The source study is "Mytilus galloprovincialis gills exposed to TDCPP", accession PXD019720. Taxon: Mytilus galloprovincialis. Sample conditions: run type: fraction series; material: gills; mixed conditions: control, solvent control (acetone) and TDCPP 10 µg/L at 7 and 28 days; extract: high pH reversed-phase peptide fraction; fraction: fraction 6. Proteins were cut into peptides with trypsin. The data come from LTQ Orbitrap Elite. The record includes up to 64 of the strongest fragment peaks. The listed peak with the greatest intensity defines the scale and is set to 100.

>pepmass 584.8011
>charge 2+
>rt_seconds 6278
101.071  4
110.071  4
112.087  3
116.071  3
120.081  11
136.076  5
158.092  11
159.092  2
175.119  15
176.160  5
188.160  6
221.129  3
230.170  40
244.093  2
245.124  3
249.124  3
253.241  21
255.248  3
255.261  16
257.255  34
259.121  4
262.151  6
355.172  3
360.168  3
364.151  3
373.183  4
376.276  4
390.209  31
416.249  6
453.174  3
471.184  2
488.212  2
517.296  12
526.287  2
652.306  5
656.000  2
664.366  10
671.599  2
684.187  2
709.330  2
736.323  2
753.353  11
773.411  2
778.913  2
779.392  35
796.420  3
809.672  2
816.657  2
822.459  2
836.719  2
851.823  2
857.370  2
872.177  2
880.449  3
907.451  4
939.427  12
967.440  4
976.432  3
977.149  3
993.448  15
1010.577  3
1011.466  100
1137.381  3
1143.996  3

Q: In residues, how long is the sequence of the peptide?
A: Length: 7 residues.

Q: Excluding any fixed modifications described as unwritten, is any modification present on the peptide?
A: Yes. On the peptide: a TMT 6/10/11-plex tag on the N-terminus.

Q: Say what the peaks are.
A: imm(Q) at 101.071, imm(R-17) at 112.087, imm(F) at 120.081, y1-17 at 158.092, imm(W) at 159.092, y1 at 175.119, tag ion at 230.170, y2-17 at 245.124, y2 at 262.151, int. TFD at 364.151, y3-17 at 373.183, y3 at 390.209, b1 at 416.249, y4-17 at 488.212, b2 at 517.296, y5 at 652.306, b3 at 664.366, y6-17 at 736.323, y6 at 753.353, b4 at 779.392, b5 at 907.451

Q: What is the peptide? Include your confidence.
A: (+229.16)-WTFDQSR
Confidence: very strong, 99%
Alternatives: none in contention

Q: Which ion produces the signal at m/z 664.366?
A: m/z 664.366 is assigned as b3, that is, the first 3 residues (WTF), charge 1+.

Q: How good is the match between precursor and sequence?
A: The computed m/z is 584.8011; the error is therefore +0.1 ppm.